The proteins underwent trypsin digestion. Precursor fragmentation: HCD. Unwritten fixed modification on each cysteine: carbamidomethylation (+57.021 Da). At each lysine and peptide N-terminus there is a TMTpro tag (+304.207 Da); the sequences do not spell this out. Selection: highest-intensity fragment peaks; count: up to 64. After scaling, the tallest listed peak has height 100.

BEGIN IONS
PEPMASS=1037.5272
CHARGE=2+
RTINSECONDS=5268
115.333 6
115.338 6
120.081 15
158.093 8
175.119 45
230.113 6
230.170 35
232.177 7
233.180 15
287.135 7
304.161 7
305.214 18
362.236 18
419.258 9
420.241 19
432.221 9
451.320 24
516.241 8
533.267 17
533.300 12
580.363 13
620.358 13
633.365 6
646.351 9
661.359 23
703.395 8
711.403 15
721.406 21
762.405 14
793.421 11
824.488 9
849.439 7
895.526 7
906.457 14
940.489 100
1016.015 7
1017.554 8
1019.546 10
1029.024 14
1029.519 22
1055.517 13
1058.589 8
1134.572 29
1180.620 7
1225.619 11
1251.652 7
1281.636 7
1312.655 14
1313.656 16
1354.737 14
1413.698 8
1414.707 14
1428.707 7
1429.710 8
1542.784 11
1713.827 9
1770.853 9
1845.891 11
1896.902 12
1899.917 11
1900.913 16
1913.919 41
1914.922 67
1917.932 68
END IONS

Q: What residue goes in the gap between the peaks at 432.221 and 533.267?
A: The observed gap, 101.046, agrees with the residue mass of threonine (T), 101.048.

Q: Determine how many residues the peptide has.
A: Residue count: 16.

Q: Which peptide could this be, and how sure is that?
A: GGNQTSGIDFFITQER, 99%

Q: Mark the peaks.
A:
- y1, 175.119
- y2, 304.161
- y3, 432.221
- y4, 533.267
- y5, 646.351
- y6, 793.421
- y7, 940.489
- y8, 1055.517
- y10, 1225.619
- y11, 1312.655
- y12, 1413.698
- b1, 362.236
- b2, 419.258
- b3, 533.300
- b4, 661.359
- b5, 762.405
- b6, 849.439
- b7, 906.457
- b8, 1019.546
- b9, 1134.572
- b10, 1281.636
- b11, 1428.707
- y1-NH3, 158.093
- y2-NH3, 287.135
- y4-NH3, 516.241
- a4, 633.365
- precursor-NH3 2+, 1029.024
- internal-QT, 230.113
- immonium F, 120.081
- whole tag, 305.214
- precursor-NH3 2+ 13C, 1029.519
- y11 13C, 1313.656
- b11 13C, 1429.710
Looks chimeric with: DLSTPAQYALMEK, 2+, precursor 1038.07. Ions: y1 451.320, y2 580.363, b3 620.358, y3 711.403, b4 721.406, y4 824.488, y5 895.526, b7 1017.554, y6 1058.589, b8 1180.620, b9 1251.652, y9 1354.737